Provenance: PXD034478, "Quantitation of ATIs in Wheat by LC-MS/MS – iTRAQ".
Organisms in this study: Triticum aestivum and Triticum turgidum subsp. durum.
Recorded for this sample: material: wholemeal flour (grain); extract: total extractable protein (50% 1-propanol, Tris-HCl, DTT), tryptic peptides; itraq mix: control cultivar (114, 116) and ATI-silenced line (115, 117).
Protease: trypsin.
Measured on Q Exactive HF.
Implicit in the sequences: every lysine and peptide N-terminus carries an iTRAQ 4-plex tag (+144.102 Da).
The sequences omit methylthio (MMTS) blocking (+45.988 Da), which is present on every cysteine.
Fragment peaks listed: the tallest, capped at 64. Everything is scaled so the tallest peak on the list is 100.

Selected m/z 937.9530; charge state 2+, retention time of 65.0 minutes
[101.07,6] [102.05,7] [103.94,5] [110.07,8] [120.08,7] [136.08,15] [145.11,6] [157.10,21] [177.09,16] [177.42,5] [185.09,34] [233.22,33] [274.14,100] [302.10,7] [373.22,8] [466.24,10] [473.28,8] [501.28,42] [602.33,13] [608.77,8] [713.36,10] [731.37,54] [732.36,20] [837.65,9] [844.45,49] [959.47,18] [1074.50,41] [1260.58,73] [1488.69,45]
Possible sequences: {"DLQTEIDDGEVEIPSA": 0.99}
PTMs: only the fixed ones
Formula: C76[13C]3H127N18[15N]O33
Mass error: -0.0 ppm
Protein match: 60S ribosomal protein L12 (TRITD_2Av1G254880, A0A9R1PXK3)
Residues: 151-166
Residues whose order the peaks leave open: D1-L2, G9-E10, V11-E12, S15-A16
Peak annotations:
177.09: y(2)
274.14: y(3)
373.22: b(2)
501.28: b(3)
602.33: b(4)
731.37: b(5)
844.45: b(6)
959.47: b(7)
1074.50: b(8)
1260.58: b(10)
1488.69: b(12)
713.36: b(5)-H2O
473.28: a(3)
157.10: int. PS-CO
185.09: int. PS
302.10: int. DGE
101.07: imm Q
102.05: imm E
145.11: intact tag